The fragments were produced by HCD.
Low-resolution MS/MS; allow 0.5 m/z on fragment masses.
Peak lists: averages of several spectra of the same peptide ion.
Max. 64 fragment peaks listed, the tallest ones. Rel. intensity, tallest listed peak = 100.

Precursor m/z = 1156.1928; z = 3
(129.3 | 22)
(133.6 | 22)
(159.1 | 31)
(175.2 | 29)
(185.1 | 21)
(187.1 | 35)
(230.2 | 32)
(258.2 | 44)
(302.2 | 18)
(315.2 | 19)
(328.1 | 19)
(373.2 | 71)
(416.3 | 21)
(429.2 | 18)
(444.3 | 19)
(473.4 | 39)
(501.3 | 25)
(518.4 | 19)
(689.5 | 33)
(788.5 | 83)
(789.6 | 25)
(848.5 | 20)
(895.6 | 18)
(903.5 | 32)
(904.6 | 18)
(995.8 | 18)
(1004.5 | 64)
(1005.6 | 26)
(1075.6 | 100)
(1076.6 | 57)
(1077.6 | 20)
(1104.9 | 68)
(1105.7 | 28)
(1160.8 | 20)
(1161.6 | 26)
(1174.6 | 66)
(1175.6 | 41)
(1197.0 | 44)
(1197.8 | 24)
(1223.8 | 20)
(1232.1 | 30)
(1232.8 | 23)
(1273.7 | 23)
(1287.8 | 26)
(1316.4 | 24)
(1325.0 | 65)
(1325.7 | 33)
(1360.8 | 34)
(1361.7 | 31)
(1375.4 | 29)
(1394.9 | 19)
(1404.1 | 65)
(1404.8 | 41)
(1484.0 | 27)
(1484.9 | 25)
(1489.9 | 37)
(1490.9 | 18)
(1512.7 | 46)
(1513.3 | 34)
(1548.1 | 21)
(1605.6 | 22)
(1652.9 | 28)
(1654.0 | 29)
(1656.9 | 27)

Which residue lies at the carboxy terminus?
Residue: arginine (R).

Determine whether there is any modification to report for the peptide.
Yes, list carbamidomethylation on C6.

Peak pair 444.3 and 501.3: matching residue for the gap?
A gap of 57.0 fits glycine (G), residue mass 57.0.

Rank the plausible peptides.
AWDAGC[Carbamidomethyl]GTGQAAISMAEHYESVVATDVSEGQLR [very high]

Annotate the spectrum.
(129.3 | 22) [unassigned]
(133.6 | 22) [unassigned]
(159.1 | 31) [immonium W]
(175.2 | 29) [y1]
(185.1 | 21) [unassigned]
(187.1 | 35) [b3^2]
(230.2 | 32) [a2]
(258.2 | 44) [b2]
(302.2 | 18) [unassigned]
(315.2 | 19) [unassigned]
(328.1 | 19) [unassigned]
(373.2 | 71) [b3]
(416.3 | 21) [y3]
(429.2 | 18) [unassigned]
(444.3 | 19) [b4]
(473.4 | 39) [y4]
(501.3 | 25) [b5]
(518.4 | 19) [unassigned]
(689.5 | 33) [y6]
(788.5 | 83) [y7]
(789.6 | 25) [y7 M+1]
(848.5 | 20) [unassigned]
(895.6 | 18) [y16^2]
(903.5 | 32) [y8]
(904.6 | 18) [y8 M+1]
(995.8 | 18) [y18^2]
(1004.5 | 64) [y9]
(1005.6 | 26) [y9 M+1]
(1075.6 | 100) [y10]
(1076.6 | 57) [y10 M+1]
(1077.6 | 20) [unassigned]
(1104.9 | 68) [y20^2]
(1105.7 | 28) [unassigned]
(1160.8 | 20) [unassigned]
(1161.6 | 26) [unassigned]
(1174.6 | 66) [y11]
(1175.6 | 41) [y11 M+1]
(1197.0 | 44) [y22^2 or b23^2]
(1197.8 | 24) [unassigned]
(1223.8 | 20) [unassigned]
(1232.1 | 30) [b24^2 or y23^2]
(1232.8 | 23) [unassigned]
(1273.7 | 23) [y12 or b25-18^2]
(1287.8 | 26) [unassigned]
(1316.4 | 24) [unassigned]
(1325.0 | 65) [y25^2]
(1325.7 | 33) [unassigned]
(1360.8 | 34) [y13]
(1361.7 | 31) [y13 M+1]
(1375.4 | 29) [y26^2]
(1394.9 | 19) [y27-18^2]
(1404.1 | 65) [y27^2]
(1404.8 | 41) [unassigned]
(1484.0 | 27) [y28^2]
(1484.9 | 25) [unassigned]
(1489.9 | 37) [y14]
(1490.9 | 18) [y14 M+1]
(1512.7 | 46) [y29^2]
(1513.3 | 34) [unassigned]
(1548.1 | 21) [y30^2]
(1605.6 | 22) [y31^2]
(1652.9 | 28) [y15]
(1654.0 | 29) [y15 M+1]
(1656.9 | 27) [unassigned]

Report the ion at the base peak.
m/z 1075.6 corresponds to y10, i.e. the last 10 residues (ATDVSEGQLR), charge 1+.

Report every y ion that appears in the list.
y1, y3, y4, y6, y7, y8, y9, y10, y11, y13, y14, y15, y16, y18, y20, y25, y26, y27, y28, y29, y30 and y31.

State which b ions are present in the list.
b2, b3, b4 and b5.

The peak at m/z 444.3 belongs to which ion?
The m/z 444.3 peak is b4, meaning the first 4 residues (AWDA), charge 1+.